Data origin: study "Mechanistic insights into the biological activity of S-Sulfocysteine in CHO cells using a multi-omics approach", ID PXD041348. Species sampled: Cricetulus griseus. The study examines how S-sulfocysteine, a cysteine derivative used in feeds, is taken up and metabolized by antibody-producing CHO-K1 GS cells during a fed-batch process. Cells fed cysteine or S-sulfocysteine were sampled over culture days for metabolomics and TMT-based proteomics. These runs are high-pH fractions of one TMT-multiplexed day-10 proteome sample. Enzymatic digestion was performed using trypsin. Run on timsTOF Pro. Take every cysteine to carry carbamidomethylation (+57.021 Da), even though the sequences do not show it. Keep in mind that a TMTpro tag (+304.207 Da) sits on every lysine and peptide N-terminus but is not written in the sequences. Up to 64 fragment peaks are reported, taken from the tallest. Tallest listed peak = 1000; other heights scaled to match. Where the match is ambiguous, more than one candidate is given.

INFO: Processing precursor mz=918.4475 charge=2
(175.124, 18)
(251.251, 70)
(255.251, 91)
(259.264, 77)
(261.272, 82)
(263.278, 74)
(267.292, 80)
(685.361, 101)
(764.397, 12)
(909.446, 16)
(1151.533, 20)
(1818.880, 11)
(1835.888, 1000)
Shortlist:
1. ICADQGSDPEGNLR: 0.60
Interpreted peaks: y6 = 685.361 | b4 = 764.397 | b8 = 1151.533 | p-H2O 2+ = 909.446 | p = 1835.888